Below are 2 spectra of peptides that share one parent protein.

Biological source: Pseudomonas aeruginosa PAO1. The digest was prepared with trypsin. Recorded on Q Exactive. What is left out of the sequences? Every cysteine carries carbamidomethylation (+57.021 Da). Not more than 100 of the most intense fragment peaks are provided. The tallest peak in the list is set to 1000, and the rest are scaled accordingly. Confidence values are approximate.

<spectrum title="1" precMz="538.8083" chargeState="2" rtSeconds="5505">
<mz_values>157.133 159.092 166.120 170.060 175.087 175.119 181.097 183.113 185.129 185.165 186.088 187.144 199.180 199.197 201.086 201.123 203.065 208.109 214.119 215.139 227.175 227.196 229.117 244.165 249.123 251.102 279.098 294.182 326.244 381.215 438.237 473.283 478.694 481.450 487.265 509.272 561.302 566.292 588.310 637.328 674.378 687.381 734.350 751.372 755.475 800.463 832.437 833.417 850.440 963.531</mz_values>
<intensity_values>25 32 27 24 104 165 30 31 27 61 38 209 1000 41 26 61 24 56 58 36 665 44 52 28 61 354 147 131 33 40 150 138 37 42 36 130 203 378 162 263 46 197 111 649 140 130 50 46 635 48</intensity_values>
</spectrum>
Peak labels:
294.182: y2+ +FK
381.215: y3+ +S
438.237: y4+ +G
509.272: y5+ +A
566.292: y6+ +G
637.328: y7+ +A
751.372: y8+ +N
850.440: y9+ +V
963.531: y10+ +L
227.175: b2+ +LL
326.244: b3+ +V
734.350: y8-NH3+
832.437: y9-H2O+
833.417: y9-NH3+
199.180: a2+
186.088: NA internal
214.119: VN internal
Best match: LLVNAGAGSFK (0.99)
Probable co-eluting peptide: DYLVDGQLR, charge 2, m/z 539.78; its peaks: y1+ 175.119, b2+ 279.098, y4+ 473.283, y5+ 588.310, y6+ 687.381, y7+ 800.463

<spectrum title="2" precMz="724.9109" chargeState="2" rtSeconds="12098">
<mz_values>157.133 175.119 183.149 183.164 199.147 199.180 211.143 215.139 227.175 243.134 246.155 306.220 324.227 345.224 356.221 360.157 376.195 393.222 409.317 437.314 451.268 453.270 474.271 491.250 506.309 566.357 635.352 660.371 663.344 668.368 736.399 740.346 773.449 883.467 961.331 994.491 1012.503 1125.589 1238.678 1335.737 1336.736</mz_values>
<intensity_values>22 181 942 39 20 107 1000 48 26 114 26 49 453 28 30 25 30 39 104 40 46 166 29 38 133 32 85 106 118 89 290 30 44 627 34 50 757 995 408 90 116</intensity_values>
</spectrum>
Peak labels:
175.119: y1+ +R
246.155: y2+ +A
393.222: y3+ +F
506.309: y4+ +L
635.352: y5+ +E
736.399: y6+ +T
883.467: y7+ +F
1012.503: y8+ +E
1125.589: y9+ +L
1238.678: y10+ +I
1335.737: y11+ +P
668.368: y11++
211.143: b2+ +LP
324.227: b3+ +I
437.314: b4+ +L
566.357: b5+ +E
376.195: y3-NH3+
994.491: y8-H2O+
306.220: b3-H2O+
183.149: a2+
409.317: a4+
199.180: IL-CO internal
215.139: LE-CO internal
227.175: IL internal
243.134: LE internal
356.221: ILE internal
453.270: PILE internal
491.250: LEFT internal
1336.736: y11+ 13C
Best match: LPILEFTELFAR (0.99)

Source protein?
Histidine--tRNA ligase (hisS, Q9HXJ5).

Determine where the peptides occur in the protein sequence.
LPILEFTELFAR (43-54), LLVNAGAGSFK (362-372).

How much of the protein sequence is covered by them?
The sequence coverage is 23 of 429 residues, equal to 5%.